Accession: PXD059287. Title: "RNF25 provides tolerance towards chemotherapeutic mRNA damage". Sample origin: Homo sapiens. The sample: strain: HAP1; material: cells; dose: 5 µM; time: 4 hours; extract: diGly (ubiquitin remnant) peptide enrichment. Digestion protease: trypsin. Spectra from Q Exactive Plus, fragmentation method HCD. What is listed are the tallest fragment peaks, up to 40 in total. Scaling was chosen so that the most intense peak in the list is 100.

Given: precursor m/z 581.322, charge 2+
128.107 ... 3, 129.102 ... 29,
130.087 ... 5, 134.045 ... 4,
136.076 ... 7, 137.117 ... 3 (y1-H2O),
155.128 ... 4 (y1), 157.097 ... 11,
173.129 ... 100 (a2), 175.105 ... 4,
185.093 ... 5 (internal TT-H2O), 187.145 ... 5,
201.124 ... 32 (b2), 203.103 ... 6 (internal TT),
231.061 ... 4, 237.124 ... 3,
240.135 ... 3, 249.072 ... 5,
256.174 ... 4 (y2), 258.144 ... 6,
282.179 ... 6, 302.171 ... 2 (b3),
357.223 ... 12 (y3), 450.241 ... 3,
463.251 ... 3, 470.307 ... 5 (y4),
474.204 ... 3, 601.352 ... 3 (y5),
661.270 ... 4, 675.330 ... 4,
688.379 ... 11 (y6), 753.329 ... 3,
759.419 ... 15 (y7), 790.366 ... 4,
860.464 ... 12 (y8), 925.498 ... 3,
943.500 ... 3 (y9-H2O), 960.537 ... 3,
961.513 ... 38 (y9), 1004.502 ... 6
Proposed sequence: TVTTASMITTK(+8.01), very likely
PTMs: a heavy SILAC label on K11; Molecular formula: C42[13C]6H88N10[15N]2O18S; Monoisotopic mass: 1160.6202 Da; Share of listed intensity explained: 66%; Backbone bonds with an ion: 9 of 10; Source protein: PHD finger protein 21A (PHF21A, Q96BD5)